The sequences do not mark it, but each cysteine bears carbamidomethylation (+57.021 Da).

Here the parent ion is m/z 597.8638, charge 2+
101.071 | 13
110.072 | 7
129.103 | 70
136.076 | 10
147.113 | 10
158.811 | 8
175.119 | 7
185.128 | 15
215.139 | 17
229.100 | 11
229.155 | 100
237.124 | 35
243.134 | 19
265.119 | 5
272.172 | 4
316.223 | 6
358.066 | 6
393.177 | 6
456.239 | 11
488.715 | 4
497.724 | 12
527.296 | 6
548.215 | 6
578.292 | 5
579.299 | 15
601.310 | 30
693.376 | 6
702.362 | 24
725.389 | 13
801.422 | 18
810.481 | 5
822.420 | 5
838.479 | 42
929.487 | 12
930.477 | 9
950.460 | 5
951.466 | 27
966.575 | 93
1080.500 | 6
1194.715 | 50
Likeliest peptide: RQLEPTLKPL [probable]
Formula: C54H95N15O15
Precursor mass error: -0.1 ppm
Intensity explained: 43%
Organism: Homo sapiens
Residues the ladder does not order: R1-E4, P5-T6, P9-L10
Fragment matches:
229.155,y2
527.296,b4
725.389,b6
838.479,b7
966.575,b8
810.481,a7
1194.715,parent
101.071,Q immonium

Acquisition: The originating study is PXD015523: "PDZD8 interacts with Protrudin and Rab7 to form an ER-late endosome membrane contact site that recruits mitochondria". Sample organism: Homo sapiens. DSP-crosslinked HCT116 lysates; antibody pull-down on protein G magnetic beads, on-column trypsin digestion, C18 StageTips; 50 cm PepMap column, 140 min gradient, Q Exactive Plus, data-dependent top-10 HCD; MaxQuant/Andromeda peak lists. Conditions of this sample: strain: HCT116; material: cells; treatment: DSP crosslinking; extract: immunoprecipitation, on-bead tryptic digest. The proteins underwent trypsin digestion. MS instrument: Q Exactive Plus. Note that fragments of known charge are reported as if singly charged.